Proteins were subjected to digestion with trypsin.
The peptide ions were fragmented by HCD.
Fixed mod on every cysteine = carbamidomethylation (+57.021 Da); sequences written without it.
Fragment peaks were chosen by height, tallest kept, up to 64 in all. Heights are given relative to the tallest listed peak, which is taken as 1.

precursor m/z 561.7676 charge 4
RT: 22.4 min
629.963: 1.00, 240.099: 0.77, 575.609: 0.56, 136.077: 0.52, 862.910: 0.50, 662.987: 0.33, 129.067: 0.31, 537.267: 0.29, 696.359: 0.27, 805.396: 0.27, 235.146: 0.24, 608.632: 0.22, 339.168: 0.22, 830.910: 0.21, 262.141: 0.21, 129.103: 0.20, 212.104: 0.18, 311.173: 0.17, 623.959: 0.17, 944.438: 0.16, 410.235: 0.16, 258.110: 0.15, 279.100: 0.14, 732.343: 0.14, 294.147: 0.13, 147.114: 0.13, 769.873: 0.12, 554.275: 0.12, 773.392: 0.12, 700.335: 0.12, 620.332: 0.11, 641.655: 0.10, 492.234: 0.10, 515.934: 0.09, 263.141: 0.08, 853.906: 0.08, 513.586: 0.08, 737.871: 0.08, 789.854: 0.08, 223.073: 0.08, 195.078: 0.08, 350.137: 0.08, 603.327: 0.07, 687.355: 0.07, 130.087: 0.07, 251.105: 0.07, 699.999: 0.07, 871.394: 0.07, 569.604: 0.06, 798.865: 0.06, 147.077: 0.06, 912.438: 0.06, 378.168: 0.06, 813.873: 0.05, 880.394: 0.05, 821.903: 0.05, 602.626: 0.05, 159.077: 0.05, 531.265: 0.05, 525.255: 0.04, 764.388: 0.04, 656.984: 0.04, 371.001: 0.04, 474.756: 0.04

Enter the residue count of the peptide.
It has 19 residues.

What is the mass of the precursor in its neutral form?
Taking the proton mass 1.00728 off the m/z and then multiplying by 4 gives 2243.041 Da.

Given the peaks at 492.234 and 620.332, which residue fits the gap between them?
The spacing of 128.098 matches lysine (K), whose residue mass is 128.095.

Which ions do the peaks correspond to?
y(1) +K (147.114), y(2) +D (262.141), y(4) +TE (492.234), y(5) +K (620.332), y(7)++ +AK (410.235), y(8)++ +E (474.756), y(10)++ +KE (603.327), y(12)++ +GE (696.359), y(13)++ +M(+15.99) (769.873), y(13)+++ (513.586), y(14)++ +A (805.396), y(14)+++ (537.267), y(15)++ +D (862.910), y(15)+++ (575.609), y(16)++ +Y (944.438), y(16)+++ (629.963), y(17)+++ +V (662.987), b(2) +EQ (258.110), y(1)-H2O (129.103), y(1)-NH3 (130.087), y(12)-H2O++ (687.355), y(14)-CH4SO++ (773.392), y(15)-CH4SO++ (830.910), y(15)-H2O++ (853.906), y(16)-CH4SO++ (912.438), b(2)-H2O (240.099), b(3)-H2O (339.168), internal VY-CO (235.146), internal YD-CO (251.105), internal VY (263.141), internal YD (279.100), internal YDA (350.137), internal VYD (378.168), imm. Y (136.077)

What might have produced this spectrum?
EQVYDAM(+15.99)GEKEEAKKTEDK
ID confidence: 0.99
Close rivals: none

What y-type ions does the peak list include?
y1, y2, y4, y5, y7, y8, y10, y12, y13, y14, y15, y16 and y17.

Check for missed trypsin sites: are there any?
3, C-terminal to K10, K14 and K15.

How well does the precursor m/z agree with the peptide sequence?
The theoretical m/z is 561.7639, which gives an error of +6.6 ppm.